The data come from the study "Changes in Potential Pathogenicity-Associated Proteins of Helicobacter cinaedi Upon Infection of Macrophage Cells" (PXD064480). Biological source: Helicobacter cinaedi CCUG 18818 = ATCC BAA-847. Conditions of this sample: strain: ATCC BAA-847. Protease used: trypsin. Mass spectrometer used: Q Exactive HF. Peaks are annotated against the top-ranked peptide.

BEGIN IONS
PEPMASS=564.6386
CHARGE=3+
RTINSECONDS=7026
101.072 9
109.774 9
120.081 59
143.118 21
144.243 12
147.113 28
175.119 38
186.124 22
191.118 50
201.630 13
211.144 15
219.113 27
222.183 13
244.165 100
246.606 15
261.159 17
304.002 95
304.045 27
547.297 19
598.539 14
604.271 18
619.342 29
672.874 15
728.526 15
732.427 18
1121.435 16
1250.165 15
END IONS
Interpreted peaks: y(1) +K = 147.113; y(2) +P = 244.165; y(5) +FID = 619.342; y(6) +L = 732.427; y(13)^2 = 672.874; b(2) +AF = 219.113; b(6) = 604.271; a(2) = 191.118; int LF = 261.159; immonium Q = 101.072; immonium F = 120.081
Call: AFEAQGIATALFIDPK
Chance of being right: 0.90
Elemental formula: C79H122N18O23
Theoretical neutral mass: 1690.8930 Da
Intensity explained: 51%
Bonds covered: 7 of 15
Order not fixed by the main ion series: A1-F2, A4-G6, I7-A10, F12-D14